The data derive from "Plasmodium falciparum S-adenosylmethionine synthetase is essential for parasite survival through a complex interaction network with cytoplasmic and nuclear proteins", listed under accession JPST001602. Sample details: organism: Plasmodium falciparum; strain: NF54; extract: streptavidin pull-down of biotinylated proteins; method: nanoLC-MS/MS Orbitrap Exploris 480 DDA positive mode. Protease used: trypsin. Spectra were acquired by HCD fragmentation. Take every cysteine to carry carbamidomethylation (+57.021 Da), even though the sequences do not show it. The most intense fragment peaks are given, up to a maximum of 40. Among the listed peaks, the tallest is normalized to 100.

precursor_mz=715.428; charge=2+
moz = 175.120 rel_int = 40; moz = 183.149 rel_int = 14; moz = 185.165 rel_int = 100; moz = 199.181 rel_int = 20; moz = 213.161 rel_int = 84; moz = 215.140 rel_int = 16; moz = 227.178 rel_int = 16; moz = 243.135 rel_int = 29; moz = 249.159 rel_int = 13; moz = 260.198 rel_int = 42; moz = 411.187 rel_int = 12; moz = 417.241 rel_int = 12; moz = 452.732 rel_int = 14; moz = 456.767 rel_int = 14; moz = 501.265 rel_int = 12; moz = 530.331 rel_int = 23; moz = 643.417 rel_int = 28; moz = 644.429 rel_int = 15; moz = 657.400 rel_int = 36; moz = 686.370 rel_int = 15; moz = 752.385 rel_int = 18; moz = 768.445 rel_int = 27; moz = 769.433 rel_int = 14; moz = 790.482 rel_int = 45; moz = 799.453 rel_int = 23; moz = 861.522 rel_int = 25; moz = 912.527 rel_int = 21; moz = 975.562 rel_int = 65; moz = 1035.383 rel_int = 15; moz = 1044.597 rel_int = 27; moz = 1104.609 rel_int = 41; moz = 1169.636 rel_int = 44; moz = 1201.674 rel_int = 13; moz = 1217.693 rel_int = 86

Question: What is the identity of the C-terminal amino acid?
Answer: The residue is arginine (R).

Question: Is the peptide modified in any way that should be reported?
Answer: No, there is none to report.

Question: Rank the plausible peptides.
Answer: LVLENAFIIIER
ID confidence: very strong
Alternatives: n/a

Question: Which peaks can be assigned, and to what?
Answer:
175.12	y1+ +R
530.33	y4+ +IIE
643.42	y5+ +I
790.48	y6+ +F
861.52	y7+ +A
975.56	y8+ +N
1104.61	y9+ +E
1217.69	y10+ +L
213.16	b2+ +LV
769.43	b7-H2O+
185.17	a2+
199.18	internal-II-CO
215.14	internal-LE-CO
227.18	internal-II
243.14	internal-LE

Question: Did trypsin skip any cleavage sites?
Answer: No site was missed.